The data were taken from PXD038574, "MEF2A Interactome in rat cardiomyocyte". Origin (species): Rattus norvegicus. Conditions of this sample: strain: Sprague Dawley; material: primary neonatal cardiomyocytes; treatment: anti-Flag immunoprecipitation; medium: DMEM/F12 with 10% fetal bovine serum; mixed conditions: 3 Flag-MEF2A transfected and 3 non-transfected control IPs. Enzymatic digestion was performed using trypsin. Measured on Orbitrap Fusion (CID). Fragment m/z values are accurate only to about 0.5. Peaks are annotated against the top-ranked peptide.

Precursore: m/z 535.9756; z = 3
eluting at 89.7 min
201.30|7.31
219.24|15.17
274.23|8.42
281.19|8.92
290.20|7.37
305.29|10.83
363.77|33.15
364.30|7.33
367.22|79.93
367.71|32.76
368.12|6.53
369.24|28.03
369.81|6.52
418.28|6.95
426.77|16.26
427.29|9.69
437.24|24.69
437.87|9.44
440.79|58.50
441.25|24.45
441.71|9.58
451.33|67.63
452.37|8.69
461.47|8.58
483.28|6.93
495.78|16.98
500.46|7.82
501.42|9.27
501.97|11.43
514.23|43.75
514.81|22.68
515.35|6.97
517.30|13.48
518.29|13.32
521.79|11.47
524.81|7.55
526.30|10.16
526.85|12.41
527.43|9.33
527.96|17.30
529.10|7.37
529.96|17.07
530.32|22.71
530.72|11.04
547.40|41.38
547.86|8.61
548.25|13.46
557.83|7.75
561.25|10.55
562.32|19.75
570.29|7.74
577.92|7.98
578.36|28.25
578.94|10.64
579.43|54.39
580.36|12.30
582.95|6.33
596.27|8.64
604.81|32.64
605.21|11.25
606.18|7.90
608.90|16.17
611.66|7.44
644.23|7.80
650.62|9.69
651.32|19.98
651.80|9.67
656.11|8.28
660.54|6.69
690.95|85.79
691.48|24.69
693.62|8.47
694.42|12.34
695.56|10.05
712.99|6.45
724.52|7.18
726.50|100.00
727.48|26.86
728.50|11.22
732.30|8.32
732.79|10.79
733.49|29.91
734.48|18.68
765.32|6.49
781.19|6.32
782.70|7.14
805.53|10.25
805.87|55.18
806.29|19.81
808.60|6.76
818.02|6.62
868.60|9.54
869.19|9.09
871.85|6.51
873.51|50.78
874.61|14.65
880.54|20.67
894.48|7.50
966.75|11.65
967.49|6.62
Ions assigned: b2++ (274.23), y2++ (290.20), y3++ (363.77), b3++ (367.22), y4++ (437.24), b4++ (440.79), y1 (451.33), y1 isotope (452.37), b5++ (514.23), b2 (547.40), b6++ (578.36), y2 (579.43), y2 isotope (580.36), y3 (726.50), y3 isotope (727.48), b3 (733.49), b3 isotope (734.48), y4 (873.51), y4 isotope (874.61), b4 (880.54)
Candidates:
1. NK[iTRAQ8plex]WFFQK[iTRAQ8plex]: 0.85
2. [iTRAQ8plex]-NVSQFFQK[iTRAQ8plex]: 0.10
The fragments do not clearly separate these candidates.
Matched intensity: 41%; Precursor neutral mass: 1604.905 Da; Order not shown by the fragments: N1-K2